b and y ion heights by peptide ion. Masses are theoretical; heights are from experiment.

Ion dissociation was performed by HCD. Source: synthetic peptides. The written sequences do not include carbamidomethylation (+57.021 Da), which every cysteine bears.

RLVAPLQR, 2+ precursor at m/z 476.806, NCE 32
175.119 100 y1
257.161 2 y4^2
269.179 11 b5^2
270.192 4 b2
303.178 4 y2
369.261 9 b3
440.298 69 b4
513.314 20 y4
537.351 5 b5
584.352 25 y5
650.435 51 b6
683.420 44 y6
778.493 36 b7
796.504 55 y7

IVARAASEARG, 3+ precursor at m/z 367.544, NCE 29
213.160 3 b2
303.178 13 y3
409.217 2 y8^2
432.220 2 y4
444.736 87 y9^2
494.270 100 y10^2
519.252 3 y5
590.289 2 y6
661.326 5 y7

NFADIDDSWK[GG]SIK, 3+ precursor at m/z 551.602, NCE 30
147.113 71 y1
260.197 22 y2
262.119 47 b2
333.156 10 b3
347.229 65 y3
388.227 11 y5^2
431.743 11 y6^2
448.183 12 b4
489.256 7 y7^2
546.770 33 y8^2
561.267 10 b5
589.367 100 y4
603.312 30 y9^2
660.825 46 y10^2
696.344 47 y11^2
775.446 56 y5
862.478 43 y6
977.505 47 y7
1092.532 92 y8
1205.616 11 y9

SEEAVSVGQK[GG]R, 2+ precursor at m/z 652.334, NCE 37
175.119 9 y1
217.082 45 b2
346.124 34 b3
417.162 21 b4
417.257 3 y2
516.230 1 b5
545.315 5 y3
602.337 52 y4
701.405 23 y5
788.437 100 y6
887.506 37 y7
958.543 22 y8
1087.585 13 y9

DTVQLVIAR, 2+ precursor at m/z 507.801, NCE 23
175.119 6 y1
217.082 29 b2
246.156 17 y2
316.150 13 b3
350.229 13 y6^2
359.240 37 y3
399.763 40 y7^2
444.209 20 b4
450.287 2 y8^2
458.309 65 y4
557.293 20 b5
571.393 77 y5
656.361 10 b6
699.451 100 y6
769.445 2 b7
798.520 23 y7
840.483 1 b8

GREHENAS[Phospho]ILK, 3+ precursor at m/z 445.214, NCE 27
147.113 91 y1
214.130 2 b2
240.619 46 b4^2
260.197 31 y2
305.141 59 b5^2
343.172 6 b3
362.162 50 b6^2
373.281 9 y3
397.681 30 b7^2
427.705 2 y7^2
480.231 100 b4
537.722 2 b9^2
540.279 4 y4
594.264 5 b10^2
609.274 10 b5
611.316 2 y5
723.317 5 b6
725.359 9 y6
794.354 5 b7
854.402 3 y7

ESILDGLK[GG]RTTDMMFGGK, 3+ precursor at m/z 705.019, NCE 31
147.113 4 y1
204.134 3 y2
217.082 11 b2
261.156 8 y3
330.166 8 b3
408.224 7 y4
443.250 1 b4
539.265 3 y5
558.277 2 b5
572.268 7 y10^2
614.338 1 b10^2
670.305 8 y6
693.337 15 y11^2
749.879 6 y12^2
778.390 63 y13^2
785.332 3 y7
835.903 100 y14^2
892.445 84 y15^2
948.987 15 y16^2
992.503 7 y17^2

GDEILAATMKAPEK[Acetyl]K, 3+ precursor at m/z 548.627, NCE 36
147.113 18 y1
173.056 72 b2
272.160 5 y4^2
302.098 59 b3
317.218 55 y2
371.727 7 y6^2
415.182 9 b4
437.247 8 y7^2
446.261 2 y3
487.771 22 y8^2
523.289 37 y9^2
543.314 100 y4
558.808 59 y10^2
614.351 70 y5
615.350 64 y11^2
671.892 11 y12^2
736.413 5 y13^2
742.446 47 y6
873.486 28 y7
974.534 27 y8
1045.571 25 y9
1116.608 23 y10
1229.692 3 y11

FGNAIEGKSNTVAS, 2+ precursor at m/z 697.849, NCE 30
106.050 9 y1
177.087 38 y2
205.097 19 b2
276.155 4 y3
319.140 87 b3
390.177 100 b4
503.261 31 b5
509.751 5 b10^2
560.275 25 b11^2
595.804 21 y12^2
609.809 4 b12^2
632.304 17 b6
645.328 3 b13^2
706.373 5 y7
763.394 33 y8
817.420 6 b8
892.437 58 y9
904.452 4 b9
1005.521 31 y10
1018.495 8 b10
1076.558 9 y11
1119.543 28 b11
1190.601 4 y12
1218.611 8 b12
1247.623 2 y13

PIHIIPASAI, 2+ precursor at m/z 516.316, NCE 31
132.102 60 y1
203.139 32 y2
211.144 3 b2
287.689 3 b5^2
290.171 5 y3
336.216 7 b6^2
348.203 40 b3
371.734 4 b7^2
415.250 9 b8^2
450.769 1 b9^2
458.261 22 y5
461.287 84 b4
571.345 1 y6
574.371 100 b5
671.424 3 b6
742.461 18 b7
829.493 29 b8
900.530 23 b9

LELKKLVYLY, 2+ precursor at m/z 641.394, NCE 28
182.081 100 y1
243.134 72 b2
295.165 67 y2
356.218 6 b3
458.229 11 y3
494.315 11 b8^2
520.331 39 y8^2
550.858 44 b9^2
584.852 6 y9^2
612.408 11 b5
725.492 17 b6
798.476 11 y6
824.560 33 b7
926.571 17 y7
987.624 44 b8
1039.655 33 y8
1100.708 11 b9

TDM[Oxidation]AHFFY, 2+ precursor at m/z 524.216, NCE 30
182.081 100 y1
217.082 41 b2
286.610 4 b5^2
329.150 25 y2
360.145 22 b6^2
364.117 6 b3
476.218 4 y3
572.213 38 b5
684.314 13 y5
719.282 43 b6
831.349 29 y6
866.350 31 b7
946.376 18 y7